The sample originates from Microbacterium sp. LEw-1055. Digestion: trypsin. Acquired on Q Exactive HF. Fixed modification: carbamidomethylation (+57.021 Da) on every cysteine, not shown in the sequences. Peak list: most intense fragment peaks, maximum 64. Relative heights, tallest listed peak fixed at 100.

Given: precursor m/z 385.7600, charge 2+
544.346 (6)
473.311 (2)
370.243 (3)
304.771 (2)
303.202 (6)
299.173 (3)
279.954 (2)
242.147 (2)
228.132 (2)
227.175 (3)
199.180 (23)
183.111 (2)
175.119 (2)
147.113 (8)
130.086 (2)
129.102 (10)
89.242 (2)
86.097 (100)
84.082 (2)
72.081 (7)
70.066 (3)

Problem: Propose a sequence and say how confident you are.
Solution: LLAGLGVK
Match confidence: near certain, 99%

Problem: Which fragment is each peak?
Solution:
* 147.113 = y1 +K
* 303.202 = y3 +GV
* 473.311 = y5 +GL
* 544.346 = y6 +A
* 227.175 = b2 +LL
* 129.102 = y1-H2O
* 130.086 = y1-NH3
* 199.180 = a2
* 299.173 = internal AGLG
* 72.081 = immonium V
* 84.082 = immonium K-NH3
* 86.097 = immonium L/I

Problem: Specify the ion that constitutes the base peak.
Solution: The peak at m/z 86.097 is immonium L/I: the immonium ion of leucine or isoleucine.